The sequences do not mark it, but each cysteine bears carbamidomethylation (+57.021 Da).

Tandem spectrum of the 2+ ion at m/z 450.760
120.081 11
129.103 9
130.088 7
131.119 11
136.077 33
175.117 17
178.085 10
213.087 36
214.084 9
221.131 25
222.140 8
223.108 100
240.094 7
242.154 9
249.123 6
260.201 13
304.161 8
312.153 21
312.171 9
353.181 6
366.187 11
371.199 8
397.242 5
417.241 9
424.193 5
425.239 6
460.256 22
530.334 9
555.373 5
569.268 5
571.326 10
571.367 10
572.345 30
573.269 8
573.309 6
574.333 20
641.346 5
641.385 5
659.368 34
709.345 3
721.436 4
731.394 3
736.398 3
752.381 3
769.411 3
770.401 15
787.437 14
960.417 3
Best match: LQELLER
Confidence: near certain, 98%
Close rivals: none
Chemical formula: C39H69N11O13; Calculated mass: 899.5076 Da; Intensity explained: 21%; Bond coverage: 6 of 6; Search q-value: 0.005; Neutral mass: 899.505 Da
Ion assignments:
120.081 11 ?
129.103 9 ?
130.088 7 ?
131.119 11 ?
136.077 33 ?
175.117 17 y1
178.085 10 ?
213.087 36 ?
214.084 9 ?
221.131 25 ?
222.140 8 ?
223.108 100 ?
240.094 7 ?
242.154 9 b2
249.123 6 ?
260.201 13 ?
304.161 8 y2
312.153 21 ?
312.171 9 ?
353.181 6 b3-H2O
366.187 11 ?
371.199 8 b3
397.242 5 ?
417.241 9 y3
424.193 5 ?
425.239 6 ?
460.256 22 ?
530.334 9 y4
555.373 5 ?
569.268 5 ?
571.326 10 ?
571.367 10 ?
572.345 30 ?
573.269 8 ?
573.309 6 ?
574.333 20 ?
641.346 5 ?
641.385 5 ?
659.368 34 y5
709.345 3 ?
721.436 4 ?
731.394 3 ?
736.398 3 ?
752.381 3 ?
769.411 3 y6-H2O
770.401 15 y6-NH3
787.437 14 y6
960.417 3 ?

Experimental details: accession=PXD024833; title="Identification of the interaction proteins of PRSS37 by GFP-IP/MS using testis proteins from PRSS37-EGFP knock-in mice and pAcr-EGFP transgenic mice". Sample source (organism): Mus musculus. Testis lysates immunoprecipitated with anti-GFP mAb magnetic beads; SDS elution, TCA precipitation, reduction/alkylation, trypsin digestion; nanoLC C18 90 min gradient on TripleTOF 5600, IDA mode. Sample details: material: testis; genotype: PRSS37-EGFP knock-in heterozygous; extract: anti-GFP immunoprecipitation. Digested with trypsin. Mass spectrometer used: TripleTOF 5600.